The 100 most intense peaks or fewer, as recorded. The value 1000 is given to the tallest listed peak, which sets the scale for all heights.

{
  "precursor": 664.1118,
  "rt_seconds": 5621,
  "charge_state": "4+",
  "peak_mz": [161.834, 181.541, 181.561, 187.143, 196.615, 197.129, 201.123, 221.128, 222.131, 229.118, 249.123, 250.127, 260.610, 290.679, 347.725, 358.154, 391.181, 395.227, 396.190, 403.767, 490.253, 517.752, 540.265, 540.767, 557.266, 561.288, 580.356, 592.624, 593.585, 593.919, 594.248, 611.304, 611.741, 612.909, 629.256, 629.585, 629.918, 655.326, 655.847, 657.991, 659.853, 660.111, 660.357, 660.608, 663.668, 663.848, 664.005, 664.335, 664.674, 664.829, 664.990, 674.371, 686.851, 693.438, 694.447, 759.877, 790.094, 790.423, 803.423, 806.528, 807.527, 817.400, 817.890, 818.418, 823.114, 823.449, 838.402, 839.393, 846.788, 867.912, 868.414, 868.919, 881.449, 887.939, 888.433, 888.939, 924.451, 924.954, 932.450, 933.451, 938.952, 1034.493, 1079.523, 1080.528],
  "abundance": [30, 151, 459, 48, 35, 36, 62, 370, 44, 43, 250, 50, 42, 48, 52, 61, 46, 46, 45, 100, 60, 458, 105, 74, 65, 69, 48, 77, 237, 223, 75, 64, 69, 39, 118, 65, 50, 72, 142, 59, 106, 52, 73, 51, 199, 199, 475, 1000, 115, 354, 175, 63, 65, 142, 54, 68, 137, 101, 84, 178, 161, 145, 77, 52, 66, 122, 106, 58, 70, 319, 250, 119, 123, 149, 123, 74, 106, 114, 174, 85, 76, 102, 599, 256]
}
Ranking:
- RPNVLLLLTDDQDAELGGM[+15.9949]TPLKK, 0.90
Mods: oxidation on M19 | Theoretical neutral mass: 2652.4157 Da | Cleavages seen: 6 of 23 | Protein's organism: Mus musculus
Peak labels:
759.877,y14^2+
817.400,y15^2+
867.912,y16^2+
924.451,y17^2+
580.356,b5
290.679,b5^2+
693.438,b6
806.528,b7
403.767,b7^2+
659.853,precursor-NH3^4+
694.447,b6 M+1
807.527,b7 M+1
868.414,y16^2+ M+1
868.919,y16^2+ M+2
924.954,y17^2+ M+1

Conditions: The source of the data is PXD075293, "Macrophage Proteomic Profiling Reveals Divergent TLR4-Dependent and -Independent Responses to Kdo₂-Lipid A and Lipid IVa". The sample originates from Mus musculus. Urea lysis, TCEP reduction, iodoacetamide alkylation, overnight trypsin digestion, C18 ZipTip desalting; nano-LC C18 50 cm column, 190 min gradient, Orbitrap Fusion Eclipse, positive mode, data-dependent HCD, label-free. Sample details: strain: immortalized bone-marrow-derived macrophages (iBMDM); material: cells; genotype: wild type; treatment: Pam3CSK4 priming then transfected Kdo2-lipid A (double stimulation); time: 6 h priming then 24 h transfection. Proteolytic enzyme: trypsin. Fragment ions were generated by HCD.